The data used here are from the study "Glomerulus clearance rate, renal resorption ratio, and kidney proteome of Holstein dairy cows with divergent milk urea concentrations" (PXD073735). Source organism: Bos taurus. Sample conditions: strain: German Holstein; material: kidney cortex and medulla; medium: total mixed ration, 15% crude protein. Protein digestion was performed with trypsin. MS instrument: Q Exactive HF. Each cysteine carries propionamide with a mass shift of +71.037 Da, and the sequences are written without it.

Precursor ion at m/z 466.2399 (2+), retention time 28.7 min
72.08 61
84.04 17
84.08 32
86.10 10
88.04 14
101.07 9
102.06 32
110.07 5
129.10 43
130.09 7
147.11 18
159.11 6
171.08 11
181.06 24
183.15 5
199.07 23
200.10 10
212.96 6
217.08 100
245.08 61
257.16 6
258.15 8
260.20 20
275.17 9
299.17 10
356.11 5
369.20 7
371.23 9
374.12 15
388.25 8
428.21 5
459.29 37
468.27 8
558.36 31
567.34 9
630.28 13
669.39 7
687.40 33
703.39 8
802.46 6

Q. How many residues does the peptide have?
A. Peptide length = 8 residues.

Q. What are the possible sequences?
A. {"DEEVAQLK": "99%"}

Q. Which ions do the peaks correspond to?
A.
217.08	a2+
72.08	imm(V)
245.08	b2+
129.10	y1-H2O+
459.29	y4+
687.40	y6+
102.06	imm(E)
84.08	imm(K-NH3)
558.36	y5+
260.20	y2+
147.11	y1+
84.04	imm(E-H2O)
374.12	b3+
88.04	a1+
200.10	internal AQ
86.10	imm(L/I)
299.17	internal VAQ
101.07	imm(Q)
371.23	y3-NH3+
388.25	y3+
130.09	y1-NH3+
669.39	y6-H2O+
356.11	b3-H2O+
428.21	internal EVAQ

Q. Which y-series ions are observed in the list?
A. y1, y2, y3, y4, y5 and y6.

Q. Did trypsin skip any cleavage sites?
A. It has none.